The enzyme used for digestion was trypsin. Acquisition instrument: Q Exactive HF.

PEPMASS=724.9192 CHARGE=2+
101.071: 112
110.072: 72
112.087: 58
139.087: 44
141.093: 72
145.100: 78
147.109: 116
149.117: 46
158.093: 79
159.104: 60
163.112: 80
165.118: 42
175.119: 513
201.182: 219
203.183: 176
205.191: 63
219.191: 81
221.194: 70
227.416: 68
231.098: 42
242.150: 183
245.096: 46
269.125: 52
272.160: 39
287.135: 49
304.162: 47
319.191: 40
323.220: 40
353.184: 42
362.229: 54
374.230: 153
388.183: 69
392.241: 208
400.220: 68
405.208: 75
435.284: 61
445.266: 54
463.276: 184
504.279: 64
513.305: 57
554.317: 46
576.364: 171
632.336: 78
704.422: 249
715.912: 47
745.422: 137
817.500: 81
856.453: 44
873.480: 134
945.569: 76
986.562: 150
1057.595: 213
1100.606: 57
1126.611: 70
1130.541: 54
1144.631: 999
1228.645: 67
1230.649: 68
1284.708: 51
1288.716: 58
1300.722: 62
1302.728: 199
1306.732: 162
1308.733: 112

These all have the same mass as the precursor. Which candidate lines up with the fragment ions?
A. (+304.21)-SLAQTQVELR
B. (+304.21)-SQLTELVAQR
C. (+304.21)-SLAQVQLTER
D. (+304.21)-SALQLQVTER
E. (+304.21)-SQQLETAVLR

Option D: (+304.21)-SALQLQVTER.

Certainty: 99%
Peak assignments:
y1 175.119
y2 304.162
y3 405.208
y4 504.279
y5 632.336
y6 745.422
y7 873.480
y8 986.562
y9 1057.595
b1 392.241
b2 463.276
b3 576.364
b4 704.422
b5 817.500
b6 945.569
y1-NH3 158.093
y2-NH3 287.135
y3-NH3 388.183
y7-NH3 856.453
b2-H2O 445.266
a2 435.284
p-H2O++ 715.912
Imm-Q 101.071
Imm-R-NH3 112.087